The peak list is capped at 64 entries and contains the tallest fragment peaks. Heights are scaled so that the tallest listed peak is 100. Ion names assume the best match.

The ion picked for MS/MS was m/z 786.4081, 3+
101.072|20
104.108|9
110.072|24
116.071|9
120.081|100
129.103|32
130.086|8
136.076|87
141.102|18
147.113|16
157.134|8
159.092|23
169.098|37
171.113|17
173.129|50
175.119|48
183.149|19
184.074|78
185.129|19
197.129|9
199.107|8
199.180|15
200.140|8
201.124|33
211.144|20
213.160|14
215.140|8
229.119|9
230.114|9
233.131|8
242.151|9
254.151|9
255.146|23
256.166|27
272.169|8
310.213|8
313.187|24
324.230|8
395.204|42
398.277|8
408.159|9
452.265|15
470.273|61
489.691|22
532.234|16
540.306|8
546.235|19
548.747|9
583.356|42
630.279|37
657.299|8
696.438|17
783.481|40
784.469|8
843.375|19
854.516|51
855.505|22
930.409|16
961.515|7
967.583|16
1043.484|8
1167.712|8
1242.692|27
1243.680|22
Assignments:
110.072  immonium H
136.076  immonium Y
175.119  y_1
233.131  a_2
255.146  y_2-NH3
272.169  y_2
324.230  int LIP
452.265  y_4-H2O
470.273  y_4
489.691  b_8^2
546.235  b_9^2
583.356  y_5
630.279  b_11-H2O^2
696.438  y_6
783.481  y_7
854.516  y_8
967.583  y_9
1167.712  y_11
Putative IDs:
#1 YPGYMHNDLVSILASLIPTPR (confidence 90%)
PTMs: none; Explained intensity: 37%; Cleavages seen: 11 of 20; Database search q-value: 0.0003; Organism: Neurospora crassa; Precursor neutral mass: 2356.202 Da; Order not fixed by the main ion series: Y1-D8, S11-I12, P18-T19

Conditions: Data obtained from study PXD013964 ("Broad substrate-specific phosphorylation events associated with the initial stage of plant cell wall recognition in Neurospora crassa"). Species: Neurospora crassa. Sample details: strain: FGSC 2489; genotype: wild type; medium: Vogel's salts, pre-grown on 2% sucrose; treatment: cellobiose; dose: 0.5%; time: 2 minute. enzyme=trypsin. The spectra were recorded on Q Exactive.